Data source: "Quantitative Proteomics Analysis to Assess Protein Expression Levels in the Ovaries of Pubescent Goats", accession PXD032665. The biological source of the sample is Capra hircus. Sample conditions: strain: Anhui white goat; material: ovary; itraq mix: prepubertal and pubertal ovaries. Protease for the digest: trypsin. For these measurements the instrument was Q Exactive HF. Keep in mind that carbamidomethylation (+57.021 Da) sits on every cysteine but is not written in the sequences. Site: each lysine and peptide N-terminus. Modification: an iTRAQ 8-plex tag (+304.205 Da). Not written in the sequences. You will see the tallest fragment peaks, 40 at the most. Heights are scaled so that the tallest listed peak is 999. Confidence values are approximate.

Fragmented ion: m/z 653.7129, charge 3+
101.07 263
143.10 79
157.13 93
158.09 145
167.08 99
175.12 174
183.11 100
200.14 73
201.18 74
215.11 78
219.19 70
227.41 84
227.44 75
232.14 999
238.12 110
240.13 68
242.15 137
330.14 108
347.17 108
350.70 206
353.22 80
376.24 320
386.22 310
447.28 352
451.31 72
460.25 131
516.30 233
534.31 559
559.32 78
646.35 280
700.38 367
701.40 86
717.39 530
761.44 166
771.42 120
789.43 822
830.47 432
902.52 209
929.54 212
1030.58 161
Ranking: {"AASPSALQVLASVLDGR": 0.99}
Molecular formula: C78[13C]7H147N24[15N]O27
Mass error: +3.3 ppm
Cleavages seen: 14 of 16
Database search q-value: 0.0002
Protein match: Retinoic acid receptor responder 1 (RARRES1, A0A452FFK6)
Location: 73-89
Organism: Capra hircus
What each peak is:
101.07 263 Imm-Q
143.10 79 ?
157.13 93 ?
158.09 145 y1-NH3
167.08 99 ?
175.12 174 y1
183.11 100 ?
200.14 73 ?
201.18 74 ?
215.11 78 y2-NH3
219.19 70 ?
227.41 84 ?
227.44 75 ?
232.14 999 y2
238.12 110 ?
240.13 68 ?
242.15 137 int(LQ)
330.14 108 y3-NH3
347.17 108 y3
350.70 206 ?
353.22 80 ?
376.24 320 b1
386.22 310 ?
447.28 352 b2
451.31 72 ?
460.25 131 y4
516.30 233 b3-H2O
534.31 559 b3
559.32 78 y5
646.35 280 y6
700.38 367 b5-H2O
701.40 86 ?
717.39 530 y7
761.44 166 ?
771.42 120 b6-H2O
789.43 822 b6
830.47 432 y8
902.52 209 b7
929.54 212 y9
1030.58 161 b8